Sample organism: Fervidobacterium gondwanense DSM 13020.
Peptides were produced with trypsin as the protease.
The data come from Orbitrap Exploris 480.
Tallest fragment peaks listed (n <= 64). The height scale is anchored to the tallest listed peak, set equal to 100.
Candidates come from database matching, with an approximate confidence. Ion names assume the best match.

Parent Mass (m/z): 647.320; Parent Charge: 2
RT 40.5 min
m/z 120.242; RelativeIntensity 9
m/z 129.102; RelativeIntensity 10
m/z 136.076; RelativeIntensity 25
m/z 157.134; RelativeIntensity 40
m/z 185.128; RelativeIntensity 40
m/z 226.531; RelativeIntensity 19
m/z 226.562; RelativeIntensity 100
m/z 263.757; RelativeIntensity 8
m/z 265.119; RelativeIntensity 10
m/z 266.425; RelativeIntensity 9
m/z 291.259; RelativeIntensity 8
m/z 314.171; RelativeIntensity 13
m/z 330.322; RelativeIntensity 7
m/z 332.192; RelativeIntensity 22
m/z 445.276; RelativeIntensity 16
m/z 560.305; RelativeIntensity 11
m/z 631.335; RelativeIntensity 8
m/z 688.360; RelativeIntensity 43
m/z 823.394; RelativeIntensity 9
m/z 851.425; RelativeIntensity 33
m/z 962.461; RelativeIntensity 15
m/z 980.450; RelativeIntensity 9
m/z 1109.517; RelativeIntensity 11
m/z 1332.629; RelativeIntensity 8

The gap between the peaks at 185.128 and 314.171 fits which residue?
The gap is 129.043, which matches glutamate (E), residue mass 129.043.

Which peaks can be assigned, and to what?
332.192 = y4, 445.276 = y5, 560.305 = y6, 631.335 = y7, 688.360 = y8, 851.425 = y9, 980.450 = y10, 1109.517 = y11, 185.128 = b2, 314.171 = b3, 962.461 = b9, 129.102 = y1-H2O, 157.134 = a2, 136.076 = immonium Y

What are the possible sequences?
1. LAEEYGADLGGAK 0.99

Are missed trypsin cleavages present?
It has none.

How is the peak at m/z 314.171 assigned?
m/z 314.171 is labelled b3, which refers to the first 3 residues (LAE), charge 1+.

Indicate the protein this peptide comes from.
Fructose-bisphosphate aldolase (SAMN02745226_01808, A0A1M7TBZ8), residues 226 to 238.